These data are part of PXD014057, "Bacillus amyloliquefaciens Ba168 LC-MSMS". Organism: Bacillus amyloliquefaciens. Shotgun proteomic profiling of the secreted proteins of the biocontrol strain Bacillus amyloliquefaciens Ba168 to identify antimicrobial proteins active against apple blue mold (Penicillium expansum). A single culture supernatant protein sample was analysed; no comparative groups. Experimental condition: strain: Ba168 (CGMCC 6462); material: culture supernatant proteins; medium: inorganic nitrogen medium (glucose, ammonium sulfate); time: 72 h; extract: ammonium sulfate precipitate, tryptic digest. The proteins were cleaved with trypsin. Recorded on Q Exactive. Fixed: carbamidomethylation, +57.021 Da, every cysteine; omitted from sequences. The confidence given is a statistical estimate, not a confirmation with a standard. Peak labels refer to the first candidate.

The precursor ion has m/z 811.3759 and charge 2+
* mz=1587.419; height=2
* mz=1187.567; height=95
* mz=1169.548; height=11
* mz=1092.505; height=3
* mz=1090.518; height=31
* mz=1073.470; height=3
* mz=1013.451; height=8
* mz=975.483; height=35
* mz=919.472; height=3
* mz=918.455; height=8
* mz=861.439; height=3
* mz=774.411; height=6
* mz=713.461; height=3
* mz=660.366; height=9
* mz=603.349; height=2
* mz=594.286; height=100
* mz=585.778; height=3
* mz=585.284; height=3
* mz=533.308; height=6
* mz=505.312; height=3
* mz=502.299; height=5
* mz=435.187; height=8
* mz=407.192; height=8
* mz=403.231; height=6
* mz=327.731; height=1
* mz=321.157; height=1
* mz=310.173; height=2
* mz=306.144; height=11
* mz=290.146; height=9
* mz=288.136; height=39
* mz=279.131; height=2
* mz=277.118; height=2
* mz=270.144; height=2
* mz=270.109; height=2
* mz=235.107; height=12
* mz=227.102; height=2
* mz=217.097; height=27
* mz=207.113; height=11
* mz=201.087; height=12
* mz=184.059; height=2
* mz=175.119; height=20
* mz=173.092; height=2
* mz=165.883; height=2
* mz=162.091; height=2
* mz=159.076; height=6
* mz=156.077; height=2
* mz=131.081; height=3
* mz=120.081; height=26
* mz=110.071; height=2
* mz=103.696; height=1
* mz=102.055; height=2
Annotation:
175.12  y1 +R
290.15  y2 +D
403.23  y3 +I
502.30  y4 +V
603.35  y5 +T
660.37  y6 +G
774.41  y7 +N
861.44  y8 +S
918.46  y9 +G
975.48  y10 +G
1090.52  y11 +D
1187.57  y12 +P
594.29  y12(2+)
235.11  b2 +FS
306.14  b3 +A
435.19  b4 +E
1169.55  y12-18
585.28  y12-18(2+)
585.78  y12-17(2+)
217.10  b2-18
288.14  b3-18
207.11  a2
407.19  a4
131.08  internal SA-28
159.08  internal SA
173.09  internal AE-28
201.09  internal AE
227.10  internal EP
270.11  internal PDG
102.06  imm(E)
120.08  imm(F)
Matches:
1) FSAEPDGGSNGTVIDR - almost certain, 99%
Elemental formula: C67H104N20O27; Bonds covered: 14 of 15; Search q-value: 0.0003